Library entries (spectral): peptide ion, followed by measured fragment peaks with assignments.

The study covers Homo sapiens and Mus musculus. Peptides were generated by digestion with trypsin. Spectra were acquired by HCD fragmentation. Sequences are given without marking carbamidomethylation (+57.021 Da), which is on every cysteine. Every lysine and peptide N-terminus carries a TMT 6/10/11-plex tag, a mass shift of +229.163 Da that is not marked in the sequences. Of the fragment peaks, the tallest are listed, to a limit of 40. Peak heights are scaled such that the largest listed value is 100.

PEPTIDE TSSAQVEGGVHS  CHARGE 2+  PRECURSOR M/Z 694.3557
110.071 100 H immonium
136.075 10
138.067 5
156.076 11
161.971 4
174.023 4
175.118 11
177.101 4
178.302 7
212.781 4
215.747 4
225.097 42 y2-H2O
230.169 39 cleaved tag
243.080 6
243.107 77 y2
245.345 4
248.180 14
303.223 6 a1
331.217 12 b1
352.689 5
418.250 9 b2
477.284 7 a3
505.280 21 b3
548.323 8 a4
576.316 33 b4
593.334 6
619.328 11
676.383 12 a5
704.373 79 b5
747.386 10
775.444 8 a6
803.442 27 b6
932.491 18 b7
978.084 5
989.503 21 b8
1018.538 9
1028.514 8 b9-H2O
1046.524 61 b9
1117.599 17 a10
1145.591 19 b10
Match confidence: secure